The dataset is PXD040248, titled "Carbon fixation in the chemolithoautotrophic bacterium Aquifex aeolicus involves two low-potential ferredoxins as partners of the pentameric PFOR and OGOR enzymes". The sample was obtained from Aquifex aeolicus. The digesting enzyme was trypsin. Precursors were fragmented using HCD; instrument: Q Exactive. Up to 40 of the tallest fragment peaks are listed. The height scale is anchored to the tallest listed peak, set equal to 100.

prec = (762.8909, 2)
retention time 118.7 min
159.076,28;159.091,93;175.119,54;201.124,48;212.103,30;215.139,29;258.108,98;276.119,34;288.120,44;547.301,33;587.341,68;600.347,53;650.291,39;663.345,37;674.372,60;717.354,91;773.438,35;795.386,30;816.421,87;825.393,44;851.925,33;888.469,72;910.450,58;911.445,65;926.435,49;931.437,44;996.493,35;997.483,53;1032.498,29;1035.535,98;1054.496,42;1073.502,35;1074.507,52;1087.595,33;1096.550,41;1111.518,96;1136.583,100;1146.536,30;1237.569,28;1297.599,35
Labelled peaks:
* 258.108 = b3-H2O
* 276.119 = b3
* 587.341 = y5
* 674.372 = y6
* 773.438 = y7
* 888.469 = y8
* 1035.535 = y9
* 1136.583 = y10
* 1146.536 = b11-H2O
Best candidate: SSTLTFDVSPETLK
Chance of being right: 99%
Chemical formula: C67H109N15O25; Theoretical neutral mass: 1523.7719 Da; Explained intensity: 29%; Neutral mass: 1523.767 Da; Order not shown by the fragments: S1-T3, P10-K14